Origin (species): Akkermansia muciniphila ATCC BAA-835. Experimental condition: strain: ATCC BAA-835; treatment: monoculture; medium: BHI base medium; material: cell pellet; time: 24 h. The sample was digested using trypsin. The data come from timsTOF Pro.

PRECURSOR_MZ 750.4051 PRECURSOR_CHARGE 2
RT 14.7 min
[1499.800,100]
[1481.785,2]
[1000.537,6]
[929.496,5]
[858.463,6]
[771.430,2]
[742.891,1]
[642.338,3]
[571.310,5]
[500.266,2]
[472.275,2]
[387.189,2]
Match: KEEIAASSLPEAVR (confidence 90%)
Elemental formula: C64H110N18O23 | Calculated monoisotopic mass: 1498.7991 Da | Cleavages seen: 6 of 13 | Protein: Uncharacterized protein (Amuc_1409, B2UKV9) | Organism: Akkermansia muciniphila | Precursor neutral mass: 1498.796 Da | Stretches of unproven order: K1-E3, S8-L9, P10-R14
Identified fragments:
m/z 387.189: b3
m/z 472.275: a4
m/z 500.266: b4
m/z 571.310: b5
m/z 642.338: b6
m/z 771.430: y7
m/z 858.463: y8
m/z 929.496: b9
m/z 1000.537: y10
m/z 1499.800: p